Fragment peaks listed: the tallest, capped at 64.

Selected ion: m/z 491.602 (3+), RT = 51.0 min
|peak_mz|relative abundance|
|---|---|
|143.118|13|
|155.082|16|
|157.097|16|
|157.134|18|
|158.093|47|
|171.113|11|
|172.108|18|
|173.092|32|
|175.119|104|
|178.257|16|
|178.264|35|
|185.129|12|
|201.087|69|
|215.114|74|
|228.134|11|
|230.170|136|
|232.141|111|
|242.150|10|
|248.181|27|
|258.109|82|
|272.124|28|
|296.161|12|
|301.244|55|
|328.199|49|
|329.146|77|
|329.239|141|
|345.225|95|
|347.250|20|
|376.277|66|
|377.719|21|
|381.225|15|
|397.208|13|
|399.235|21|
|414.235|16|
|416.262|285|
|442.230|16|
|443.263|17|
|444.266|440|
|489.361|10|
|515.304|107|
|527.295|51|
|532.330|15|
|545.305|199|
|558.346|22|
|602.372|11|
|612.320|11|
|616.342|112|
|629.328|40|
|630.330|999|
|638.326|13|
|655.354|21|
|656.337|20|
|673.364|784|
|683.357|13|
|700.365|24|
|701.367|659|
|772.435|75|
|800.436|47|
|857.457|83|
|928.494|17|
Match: [TMT6plex]-VN[Deamidated]ADAVGAEALGR (confidence 99%)
Mods: a TMT 6/10/11-plex tag on the N-terminus and deamidation on N2; Elemental formula: C59[13C]4H106N17[15N]O22; Share of listed intensity explained: 92%; Cleavages seen: 12 of 12; Observed mass: 1471.784 Da; Residues whose order the peaks leave open: none
Marked peaks:
630.330: b4
673.364: y7
701.367: b5
444.266: b2
416.262: y4
545.305: y5
329.239: b1
230.170: intact tag
616.342: y6
232.141: y2
515.304: b3
175.119: y1
345.225: y3
857.457: b7
258.109: int. ADA
329.146: int. GAEA
772.435: y8
215.114: y2-NH3
201.087: int. AE
301.244: a1
527.295: y5-H2O
328.199: y3-NH3
800.436: b6
158.093: y1-NH3
173.092: int. AE-CO
272.124: int. AEA
399.235: y4-NH3
655.354: y7-H2O
656.337: y7-NH3
157.134: int. AL-CO
928.494: b8
157.097: int. VG
683.357: b5-H2O
143.118: int. AV-CO
185.129: int. AL
228.134: int. AVG
171.113: int. AV
612.320: b4-H2O
242.150: int. ALG

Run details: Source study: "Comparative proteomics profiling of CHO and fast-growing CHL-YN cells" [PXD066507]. The sample analysed here came from Cricetulus griseus. Sample conditions: tmt channels: CHO-K1-IgG cells, CHL-YN-IgG cells, lung tissue (triplicates); fraction: 12. Protease: trypsin. Instrument: Orbitrap Fusion Lumos; fragmentation: HCD.